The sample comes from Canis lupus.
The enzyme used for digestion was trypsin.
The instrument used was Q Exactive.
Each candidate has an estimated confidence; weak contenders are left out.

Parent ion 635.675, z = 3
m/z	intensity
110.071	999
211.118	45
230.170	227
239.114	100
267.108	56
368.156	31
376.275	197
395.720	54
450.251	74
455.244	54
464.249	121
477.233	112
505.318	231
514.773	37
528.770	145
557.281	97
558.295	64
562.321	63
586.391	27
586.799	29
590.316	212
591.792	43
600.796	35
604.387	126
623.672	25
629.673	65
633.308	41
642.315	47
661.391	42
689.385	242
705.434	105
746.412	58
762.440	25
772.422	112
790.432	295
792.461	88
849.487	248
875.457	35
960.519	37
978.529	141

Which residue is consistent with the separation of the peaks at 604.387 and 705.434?
The gap amounts to 101.047; the matching residue is threonine (T) at residue mass 101.048.

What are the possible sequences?
[TMT6plex]-SC[Carbamidomethyl]LVTHEGSTVEK[TMT6plex]
ID confidence: 99%
Other contenders: none

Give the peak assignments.
110.071 [Imm-H], 211.118 [internal-TH-CO], 230.170 [whole tag], 239.114 [internal-TH], 267.108 [internal-HE], 368.156 [internal-THE], 376.275 [y1], 455.244 [b6-H2O 2+], 464.249 [b6 2+], 477.233 [b2], 505.318 [y2], 528.770 [b7 2+], 557.281 [b8 2+], 558.295 [y8 2+], 562.321 [a3], 590.316 [b3], 591.792 [b9-H2O 2+], 600.796 [b9 2+], 604.387 [y3], 629.673 [precursor-H2O 3+], 642.315 [b10-H2O 2+], 661.391 [a4], 689.385 [b4], 705.434 [y4], 762.440 [a5], 772.422 [b5-H2O], 790.432 [b5], 792.461 [y5], 849.487 [y6], 960.519 [y7-H2O], 978.529 [y7]

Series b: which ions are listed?
b2, b3, b4, b5, b6, b7, b8 and b9.

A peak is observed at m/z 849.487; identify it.
m/z 849.487, ion y6, the last 6 residues (GSTVEK), charge 1+.

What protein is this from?
Ig-like domain-containing protein (A0A8C0SZ77), residues 86 to 98; the same sequence is also encoded elsewhere (other genes: 13).